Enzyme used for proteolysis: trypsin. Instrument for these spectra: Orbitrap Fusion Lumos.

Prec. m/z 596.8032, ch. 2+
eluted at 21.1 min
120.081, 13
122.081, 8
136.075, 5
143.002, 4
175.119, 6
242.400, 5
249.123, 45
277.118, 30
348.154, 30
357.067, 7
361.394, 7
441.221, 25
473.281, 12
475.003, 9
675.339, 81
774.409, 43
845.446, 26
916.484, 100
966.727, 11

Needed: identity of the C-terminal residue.
Arginine, written R.

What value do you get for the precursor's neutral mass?
Take the m/z, subtract 1.00728, multiply what remains by 2, and you get 1191.592 Da.

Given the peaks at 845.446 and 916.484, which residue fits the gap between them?
Observed difference: 71.038. Matching residue: alanine (A). Residue mass: 71.037.

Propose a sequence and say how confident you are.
{"FEAAVSDVAQR": "very high, 99%"}

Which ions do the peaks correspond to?
120.081 immonium F | 175.119 y1 | 249.123 a2 | 277.118 b2 | 348.154 b3 | 473.281 y4 | 675.339 y6 | 774.409 y7 | 845.446 y8 | 916.484 y9

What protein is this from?
Dynein regulatory complex (SS50377_17338, V6LH46), residues 348 to 358.

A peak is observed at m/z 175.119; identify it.
Ion y1 is the peak at m/z 175.119: the last residue (R), charge 1+.

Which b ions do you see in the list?
b2 and b3.

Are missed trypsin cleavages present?
No, none.